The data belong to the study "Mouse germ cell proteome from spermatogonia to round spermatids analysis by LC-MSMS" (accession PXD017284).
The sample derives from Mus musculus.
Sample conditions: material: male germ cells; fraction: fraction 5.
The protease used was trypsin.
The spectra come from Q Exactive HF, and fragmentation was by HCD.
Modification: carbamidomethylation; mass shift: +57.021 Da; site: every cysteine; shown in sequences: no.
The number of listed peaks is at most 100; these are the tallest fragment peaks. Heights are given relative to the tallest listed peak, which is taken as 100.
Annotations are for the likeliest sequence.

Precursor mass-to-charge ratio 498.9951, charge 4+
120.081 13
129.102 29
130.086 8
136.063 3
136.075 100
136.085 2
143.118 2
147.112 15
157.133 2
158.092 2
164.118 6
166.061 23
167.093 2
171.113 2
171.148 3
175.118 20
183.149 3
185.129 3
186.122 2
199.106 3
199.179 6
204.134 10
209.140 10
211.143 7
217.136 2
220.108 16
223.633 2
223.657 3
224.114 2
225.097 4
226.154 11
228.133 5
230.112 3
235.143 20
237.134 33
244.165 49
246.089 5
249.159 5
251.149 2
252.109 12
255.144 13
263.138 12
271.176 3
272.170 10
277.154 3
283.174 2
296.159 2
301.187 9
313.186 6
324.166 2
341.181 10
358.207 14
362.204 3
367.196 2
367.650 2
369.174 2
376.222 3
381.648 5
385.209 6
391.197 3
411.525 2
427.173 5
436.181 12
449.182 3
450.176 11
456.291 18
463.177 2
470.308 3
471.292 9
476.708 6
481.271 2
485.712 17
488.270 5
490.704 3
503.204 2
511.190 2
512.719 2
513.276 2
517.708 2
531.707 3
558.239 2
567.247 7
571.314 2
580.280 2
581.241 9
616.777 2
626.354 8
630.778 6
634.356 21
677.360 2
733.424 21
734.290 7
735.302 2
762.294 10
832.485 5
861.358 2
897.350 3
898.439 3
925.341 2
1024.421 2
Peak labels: {"147.112": "y1 +K", "244.165": "y2 +P", "358.207": "y3 +N", "471.292": "y4 +L", "634.356": "y5 +Y", "733.424": "y6 +V", "832.485": "y7 +V", "237.134": "b2 +VH", "324.166": "b3 +S", "861.358": "b9", "581.241": "b11^2 +HY", "630.778": "b12^2 +V", "129.102": "y1-H2O", "130.086": "y1-NH3", "226.154": "y2-H2O", "341.181": "y3-NH3", "490.704": "b10-H2O^2", "209.140": "a2", "224.114": "int NH-CO", "225.097": "int HS", "228.133": "int LN", "235.143": "int YV-CO", "249.159": "int YL-CO", "252.109": "int NH", "263.138": "int YV", "277.154": "int YL", "362.204": "int YVV", "376.222": "int VYL", "391.197": "int YLN", "136.075": "imm(Y)"}
Leading candidate: VHSGDNHGGHYVVYLNPK
Match confidence: almost certain, 99%
Other candidates: none
Modifications: none; Molecular formula: C89H129N27O26; Calculated mass: 1991.9602 Da; Error: -4.5 ppm; Explained intensity: 55%